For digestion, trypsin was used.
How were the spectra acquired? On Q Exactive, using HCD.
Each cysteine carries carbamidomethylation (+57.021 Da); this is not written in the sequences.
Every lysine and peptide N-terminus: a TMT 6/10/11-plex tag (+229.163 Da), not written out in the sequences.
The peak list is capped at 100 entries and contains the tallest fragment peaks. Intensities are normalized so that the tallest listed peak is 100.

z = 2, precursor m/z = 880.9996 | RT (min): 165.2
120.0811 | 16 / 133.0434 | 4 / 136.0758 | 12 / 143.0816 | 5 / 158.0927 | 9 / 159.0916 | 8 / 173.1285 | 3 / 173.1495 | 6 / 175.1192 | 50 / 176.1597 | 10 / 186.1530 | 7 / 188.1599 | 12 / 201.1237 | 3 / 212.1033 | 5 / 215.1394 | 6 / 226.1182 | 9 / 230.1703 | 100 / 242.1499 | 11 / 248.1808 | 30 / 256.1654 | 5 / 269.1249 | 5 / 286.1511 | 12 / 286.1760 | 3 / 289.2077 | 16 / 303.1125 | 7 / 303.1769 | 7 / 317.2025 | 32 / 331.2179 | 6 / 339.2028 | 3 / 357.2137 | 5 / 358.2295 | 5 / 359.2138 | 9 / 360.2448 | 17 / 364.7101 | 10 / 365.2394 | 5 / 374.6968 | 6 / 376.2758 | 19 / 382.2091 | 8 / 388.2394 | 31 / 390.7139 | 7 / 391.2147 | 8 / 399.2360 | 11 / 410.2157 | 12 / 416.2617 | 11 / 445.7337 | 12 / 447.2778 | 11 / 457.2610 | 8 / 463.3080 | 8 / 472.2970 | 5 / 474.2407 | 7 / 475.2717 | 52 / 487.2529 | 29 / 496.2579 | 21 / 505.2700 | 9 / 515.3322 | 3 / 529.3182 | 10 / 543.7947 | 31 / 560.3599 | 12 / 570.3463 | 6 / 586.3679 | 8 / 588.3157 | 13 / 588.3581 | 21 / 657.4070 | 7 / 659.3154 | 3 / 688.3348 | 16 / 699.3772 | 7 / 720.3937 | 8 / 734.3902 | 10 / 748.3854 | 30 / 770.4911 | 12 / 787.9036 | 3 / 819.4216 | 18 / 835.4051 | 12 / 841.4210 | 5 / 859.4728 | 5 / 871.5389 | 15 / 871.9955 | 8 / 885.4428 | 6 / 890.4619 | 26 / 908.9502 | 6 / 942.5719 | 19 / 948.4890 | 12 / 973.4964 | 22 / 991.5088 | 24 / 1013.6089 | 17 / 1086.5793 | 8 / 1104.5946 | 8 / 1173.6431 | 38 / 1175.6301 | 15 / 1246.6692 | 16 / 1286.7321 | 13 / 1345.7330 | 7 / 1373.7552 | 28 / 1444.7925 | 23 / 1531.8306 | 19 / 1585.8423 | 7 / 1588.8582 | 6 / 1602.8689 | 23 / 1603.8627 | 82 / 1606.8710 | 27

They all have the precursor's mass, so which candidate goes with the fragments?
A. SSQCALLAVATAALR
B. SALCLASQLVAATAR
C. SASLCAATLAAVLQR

C

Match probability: 0.99
Ions assigned: 133.0434 is C(cam) immonium, 143.0816 is int AA, 158.0927 is y1-NH3, 173.1285 is int SL-CO, 175.1192 is y1, 201.1237 is int SL, 215.1394 is int TL, 230.1703 is whole tag, 242.1499 is int LQ, 256.1654 is int LAA, 286.1511 is y2-NH3, 286.1760 is int ATL, 289.2077 is a1, 303.1125 is int CAA, 303.1769 is y2, 317.2025 is b1, 357.2137 is int AATL, 360.2448 is a2, 388.2394 is b2, 399.2360 is y3-NH3, 416.2617 is y3, 447.2778 is a3, 457.2610 is b3-H2O, 475.2717 is b3, 515.3322 is y4, 560.3599 is a4, 570.3463 is b4-H2O, 586.3679 is y5, 588.3581 is b4, 657.4070 is y6, 720.3937 is a5, 748.3854 is b5, 770.4911 is y7, 819.4216 is b6, 871.5389 is y8, 871.9955 is prec-H2O^2, 890.4619 is b7, 942.5719 is y9, 973.4964 is b8-H2O, 991.5088 is b8, 1013.6089 is y10, 1086.5793 is b9-H2O, 1104.5946 is b9, 1173.6431 is y11, 1175.6301 is b10, 1246.6692 is b11, 1286.7321 is y12, 1345.7330 is b12, 1373.7552 is y13, 1444.7925 is y14